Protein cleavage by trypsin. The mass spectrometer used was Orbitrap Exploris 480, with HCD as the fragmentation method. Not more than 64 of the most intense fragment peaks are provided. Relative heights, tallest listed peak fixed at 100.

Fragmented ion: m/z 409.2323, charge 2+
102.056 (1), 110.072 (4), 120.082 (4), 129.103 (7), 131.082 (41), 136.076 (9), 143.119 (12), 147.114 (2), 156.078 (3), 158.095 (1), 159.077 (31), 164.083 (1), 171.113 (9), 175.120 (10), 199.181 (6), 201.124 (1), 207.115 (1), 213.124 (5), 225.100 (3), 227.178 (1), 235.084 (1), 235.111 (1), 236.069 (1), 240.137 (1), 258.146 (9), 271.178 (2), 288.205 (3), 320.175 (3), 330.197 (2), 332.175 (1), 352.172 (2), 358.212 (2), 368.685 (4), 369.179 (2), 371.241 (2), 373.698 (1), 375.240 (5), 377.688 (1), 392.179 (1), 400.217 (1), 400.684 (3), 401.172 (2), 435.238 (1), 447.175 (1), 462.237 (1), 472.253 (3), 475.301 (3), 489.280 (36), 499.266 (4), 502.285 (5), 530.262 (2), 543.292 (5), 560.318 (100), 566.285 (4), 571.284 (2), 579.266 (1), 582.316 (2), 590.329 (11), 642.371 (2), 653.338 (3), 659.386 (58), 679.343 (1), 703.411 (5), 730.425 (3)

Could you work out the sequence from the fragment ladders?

The neutral mass calculated from the precursor m/z 409.2323 and charge 2+ is 816.450 Da.

The y-ion series, read from the C-terminus, with a start of 19.018 (water plus a proton):
y1 175.120: +156.102 = R
y2 288.205: +113.085 = L/I
y3 375.240: +87.035 = S
y4 489.280: +114.040 = N
y5 560.318: +71.038 = A
y6 659.386: +99.068 = V
y7 730.425: +71.039 = A
Taking the last y ion from MH+ leaves 87.03 = S

Series: b; read from: N-terminus; start: a proton (1.007):
b2 159.077: +158.070 = a gap (could be A + S, or G + T, in either order)
b3 258.146: +99.069 = V
b ion 530.262: +272.116 = a gap (residues unknown)
Interval from the last b ion to the full peptide (MH+ less H2O): 269.18 = a gap (could be L/I + R, in either order)

SAVANSLR is the matched peptide, and its calculated mass is 816.445 Da. These steps cannot tell L from I.

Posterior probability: 0.99
Fragment assignments: {"131.082": "a2", "143.119": "int AV-CO", "158.095": "y1-NH3", "159.077": "b2", "171.113": "int AV", "175.120": "y1", "201.124": "int SL", "240.137": "b3-H2O", "258.146": "b3", "271.178": "y2-NH3", "288.205": "y2", "330.197": "y6(2+)", "358.212": "y3-NH3", "375.240": "y3", "472.253": "y4-NH3", "489.280": "y4", "530.262": "b6", "543.292": "y5-NH3", "560.318": "y5", "659.386": "y6", "730.425": "y7"}